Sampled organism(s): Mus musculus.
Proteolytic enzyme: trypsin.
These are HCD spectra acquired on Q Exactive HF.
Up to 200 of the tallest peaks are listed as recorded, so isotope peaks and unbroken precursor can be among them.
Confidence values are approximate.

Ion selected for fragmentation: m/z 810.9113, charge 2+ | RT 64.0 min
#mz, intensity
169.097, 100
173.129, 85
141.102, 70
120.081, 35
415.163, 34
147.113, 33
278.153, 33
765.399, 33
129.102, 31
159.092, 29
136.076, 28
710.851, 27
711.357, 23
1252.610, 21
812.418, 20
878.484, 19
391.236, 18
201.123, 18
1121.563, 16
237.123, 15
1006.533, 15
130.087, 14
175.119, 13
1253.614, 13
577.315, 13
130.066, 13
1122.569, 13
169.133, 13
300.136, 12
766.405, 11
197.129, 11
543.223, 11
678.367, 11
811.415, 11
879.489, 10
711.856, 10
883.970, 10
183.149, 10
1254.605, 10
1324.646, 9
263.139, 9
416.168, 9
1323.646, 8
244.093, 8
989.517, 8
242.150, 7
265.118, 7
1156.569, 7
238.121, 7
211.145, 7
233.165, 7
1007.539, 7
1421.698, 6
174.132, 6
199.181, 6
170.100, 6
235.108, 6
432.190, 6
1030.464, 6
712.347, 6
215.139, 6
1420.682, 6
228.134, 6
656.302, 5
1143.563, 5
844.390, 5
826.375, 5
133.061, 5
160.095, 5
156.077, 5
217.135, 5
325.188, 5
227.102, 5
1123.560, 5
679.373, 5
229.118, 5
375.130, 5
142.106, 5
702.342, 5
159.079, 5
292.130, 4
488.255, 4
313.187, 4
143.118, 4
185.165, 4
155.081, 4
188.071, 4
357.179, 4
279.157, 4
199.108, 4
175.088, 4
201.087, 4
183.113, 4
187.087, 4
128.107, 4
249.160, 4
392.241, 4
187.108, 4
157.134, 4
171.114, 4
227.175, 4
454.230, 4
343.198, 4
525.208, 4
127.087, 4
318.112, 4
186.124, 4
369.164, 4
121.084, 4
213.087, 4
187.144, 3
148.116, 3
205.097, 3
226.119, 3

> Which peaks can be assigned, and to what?
a2 at 173.129, PAMD internal at 415.163, y1 at 147.113, y2 at 278.153, y6 at 765.399, y1-18 at 129.102, imm W at 159.092, y12(2+) at 710.851, y12(2+) iso1 at 711.357, y10 at 1252.610, y7 at 878.484, y3 at 391.236, b2 at 201.123, y9 at 1121.563, y8 at 1006.533, y1-17 at 130.087, y10 iso1 at 1253.614, y4 at 577.315, y9 iso1 at 1122.569, PAM internal at 300.136, y6 iso1 at 766.405, PAMDQ internal at 543.223, y5 at 678.367, y7 iso1 at 879.489, y12(2+) iso2 at 711.856, y11 iso1 at 1324.646, PAMD internal iso1 at 416.168, y11 at 1323.646, y8-17 at 989.517, y8 iso1 at 1007.539, y12 iso1 at 1421.698, a2 iso1 at 174.132, y12 at 1420.682, PAMDQL internal at 656.302, imm W iso1 at 160.095, y5 iso1 at 679.373, MDQ internal at 375.130, y12-17(2+) at 702.342, DQL internal at 357.179, y2 iso1 at 279.157, b2-18 at 183.113, y3 iso1 at 392.241, AMD internal at 318.112, y1 iso1 at 148.116

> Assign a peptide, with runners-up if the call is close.
- SIPAMDQLSTWLMK, 99%

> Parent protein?
Acyl-CoA dehydrogenase family member 11 (Acad11, Q80XL6), residues 192 to 205.

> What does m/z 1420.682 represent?
m/z 1420.682 is due to y12, that is, the last 12 residues (PAMDQLSTWLMK), charge 1+.

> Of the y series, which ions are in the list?
y1, y2, y3, y4, y5, y6, y7, y8, y9, y10, y11 and y12.

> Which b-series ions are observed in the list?
b2.